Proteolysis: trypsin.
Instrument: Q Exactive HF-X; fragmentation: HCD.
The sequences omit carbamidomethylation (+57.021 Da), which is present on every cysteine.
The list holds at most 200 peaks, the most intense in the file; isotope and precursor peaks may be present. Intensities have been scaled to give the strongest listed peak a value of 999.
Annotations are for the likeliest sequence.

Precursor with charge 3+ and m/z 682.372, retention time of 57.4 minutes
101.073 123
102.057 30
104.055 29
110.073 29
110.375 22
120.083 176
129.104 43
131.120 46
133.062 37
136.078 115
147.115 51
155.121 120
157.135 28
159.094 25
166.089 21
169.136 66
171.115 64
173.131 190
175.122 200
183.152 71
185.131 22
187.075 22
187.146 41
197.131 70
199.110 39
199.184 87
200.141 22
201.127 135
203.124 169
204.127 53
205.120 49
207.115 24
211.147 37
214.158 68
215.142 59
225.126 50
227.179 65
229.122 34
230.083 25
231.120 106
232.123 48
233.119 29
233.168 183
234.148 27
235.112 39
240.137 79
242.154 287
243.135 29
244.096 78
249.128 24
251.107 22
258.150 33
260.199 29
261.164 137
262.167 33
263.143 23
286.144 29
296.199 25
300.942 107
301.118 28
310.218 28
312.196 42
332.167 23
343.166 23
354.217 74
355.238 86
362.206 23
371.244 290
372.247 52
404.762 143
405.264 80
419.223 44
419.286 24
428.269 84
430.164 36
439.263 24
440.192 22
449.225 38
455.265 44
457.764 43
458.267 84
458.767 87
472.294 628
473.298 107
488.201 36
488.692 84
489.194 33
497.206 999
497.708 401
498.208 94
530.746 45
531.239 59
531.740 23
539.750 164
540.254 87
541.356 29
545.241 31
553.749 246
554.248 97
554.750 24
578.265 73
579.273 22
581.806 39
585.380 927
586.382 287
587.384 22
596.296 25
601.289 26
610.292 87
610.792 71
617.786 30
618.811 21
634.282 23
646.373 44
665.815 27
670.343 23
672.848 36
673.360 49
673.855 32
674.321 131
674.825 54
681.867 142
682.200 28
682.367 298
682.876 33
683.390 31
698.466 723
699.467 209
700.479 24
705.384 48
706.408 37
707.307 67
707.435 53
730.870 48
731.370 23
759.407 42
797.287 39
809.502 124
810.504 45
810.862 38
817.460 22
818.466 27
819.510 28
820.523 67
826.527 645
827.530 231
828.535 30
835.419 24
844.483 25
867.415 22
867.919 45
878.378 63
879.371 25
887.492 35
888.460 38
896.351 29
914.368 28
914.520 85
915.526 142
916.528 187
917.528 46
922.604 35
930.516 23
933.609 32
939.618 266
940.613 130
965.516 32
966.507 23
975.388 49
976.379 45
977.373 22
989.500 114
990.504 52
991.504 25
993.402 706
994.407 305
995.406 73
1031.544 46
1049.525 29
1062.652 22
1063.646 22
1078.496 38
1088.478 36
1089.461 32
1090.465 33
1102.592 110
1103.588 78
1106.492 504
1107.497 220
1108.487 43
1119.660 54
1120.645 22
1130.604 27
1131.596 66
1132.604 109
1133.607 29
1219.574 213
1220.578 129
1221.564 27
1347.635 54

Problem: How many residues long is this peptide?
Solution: Its length is 18 residues.

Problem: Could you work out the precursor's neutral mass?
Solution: M = (m/z − 1.00728) × 3 = 2044.094 Da.

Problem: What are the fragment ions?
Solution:
175.122: y1 +R
371.244: y3 +PV
472.294: y4 +T
585.380: y5 +I
698.466: y6 +L
826.527: y7 +Q
939.618: y8 +L
197.131: b2 +PV
449.225: b4 +DH
578.265: b5 +E
707.307: b6 +E
878.378: b8 +GN
993.402: b9 +D
497.206: b9++
1106.492: b10 +I
553.749: b10++
1219.574: b11 +L
610.292: b11++
1347.635: b12 +Q
674.321: b12++
730.870: b13++ +L
354.217: y3-NH3
455.265: y4-NH3
809.502: y7-NH3
404.762: y7-H2O++
965.516: y17-H2O++
975.388: b9-H2O
488.201: b9-H2O++
488.692: b9-NH3++
1088.478: b10-H2O
1089.461: b10-NH3
601.289: b11-H2O++
169.136: a2
1078.496: a10
682.367: p+++
171.115: int TP-CO
187.075: int EG
187.146: int IT-CO
199.110: int TP
199.184: int IL-CO
201.127: int DI-CO
214.158: int LQ-CO
215.142: int IT
227.179: int IL
229.122: int DI
230.083: int ND
242.154: int LQ
301.118: int EGN
312.196: int ITP
343.166: int NDI
355.238: int ILQ
430.164: int EEGN
101.073: immonium Q
102.057: immonium E
110.073: immonium H
372.247: y3 M+1
405.264: y7-H2O++ M+1
473.298: y4 M+1
489.194: b9-NH3++ M+1
497.708: b9++ M+1
498.208: b9++ M+2
554.248: b10++ M+1
554.750: b10++ M+2
579.273: b5 M+1
586.382: y5 M+1
587.384: y5 M+2
610.792: b11++ M+1
674.825: b12++ M+1
699.467: y6 M+1
731.370: b13++ M+1
810.504: y7-NH3 M+1
827.530: y7 M+1
828.535: y7 M+2
994.407: b9 M+1
995.406: b9 M+2
1090.465: b10-NH3 M+1
1107.497: b10 M+1
1220.578: b11 M+1

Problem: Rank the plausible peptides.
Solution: PVDHEEGNDILQLITPVR 99%

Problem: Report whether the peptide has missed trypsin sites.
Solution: Missed cleavages: none.

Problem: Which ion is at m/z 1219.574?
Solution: m/z 1219.574 corresponds to b11, i.e. the first 11 residues (PVDHEEGNDIL), charge 1+.